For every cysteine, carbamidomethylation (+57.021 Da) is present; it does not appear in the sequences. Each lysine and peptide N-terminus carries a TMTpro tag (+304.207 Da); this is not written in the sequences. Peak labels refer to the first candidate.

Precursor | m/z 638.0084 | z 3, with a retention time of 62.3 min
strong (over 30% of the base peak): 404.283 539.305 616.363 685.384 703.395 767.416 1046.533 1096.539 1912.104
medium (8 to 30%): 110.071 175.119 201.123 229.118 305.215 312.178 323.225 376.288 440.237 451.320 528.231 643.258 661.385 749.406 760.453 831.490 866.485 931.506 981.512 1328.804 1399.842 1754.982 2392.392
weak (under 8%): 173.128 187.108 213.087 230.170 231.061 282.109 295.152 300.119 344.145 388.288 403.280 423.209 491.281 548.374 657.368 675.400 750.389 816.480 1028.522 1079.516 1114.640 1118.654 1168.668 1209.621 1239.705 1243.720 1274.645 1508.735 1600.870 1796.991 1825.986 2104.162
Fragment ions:
y1 +R: 175.12
y2 +H: 312.18
y3 +Q: 440.24
y4 +V: 539.31
y6 +EV: 767.42
y7 +V: 866.49
y8 +D: 981.51
y9 +D: 1096.54
y10 +L: 1209.62
y13 +PDS: 1508.74
b1 +V: 404.28
b3 +PD: 616.36
b4 +S: 703.40
b5 +L: 816.48
b6 +D: 931.51
b7 +D: 1046.53
b9 +VE: 1274.65
y2-NH3: 295.15
y3-NH3: 423.21
y6-H2O: 749.41
y6-NH3: 750.39
y9-NH3: 1079.52
b4-H2O: 685.38
b7-H2O: 1028.52
a1: 376.29
a4: 675.40
SL-CO internal: 173.13
SL internal: 201.12
PD internal: 213.09
LD internal: 229.12
DD internal: 231.06
PDS-H2O internal: 282.11
PDS internal: 300.12
LDD internal: 344.15
PDSLD internal: 528.23
PDSLDD internal: 643.26
imm. H: 110.07
intact tag: 305.22
Likeliest peptide: VPDSLDDVEVVQHR
Match confidence: 99%
Chemical formula: C76[13C]7H135N21[15N]2O28 | Monoisotopic mass: 1911.0022 Da | Precursor mass error: +0.6 ppm | Backbone bonds with an ion: 12 of 13 | Residues the ladder does not order: P2-D3

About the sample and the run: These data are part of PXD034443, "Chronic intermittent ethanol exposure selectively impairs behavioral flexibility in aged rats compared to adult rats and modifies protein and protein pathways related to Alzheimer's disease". This one is from Rattus norvegicus. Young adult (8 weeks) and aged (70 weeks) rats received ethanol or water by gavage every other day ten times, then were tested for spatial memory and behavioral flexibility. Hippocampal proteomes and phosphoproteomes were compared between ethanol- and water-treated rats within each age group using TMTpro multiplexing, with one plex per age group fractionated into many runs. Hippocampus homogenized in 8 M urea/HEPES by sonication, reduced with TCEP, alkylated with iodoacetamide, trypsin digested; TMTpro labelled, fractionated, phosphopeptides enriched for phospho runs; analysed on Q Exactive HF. Sample details: material: hippocampus; time: young adult (8 weeks old at start); tmt mix: ethanol gavage and water gavage rats; fraction: 11. The digesting enzyme was trypsin. Measured on Q Exactive HF.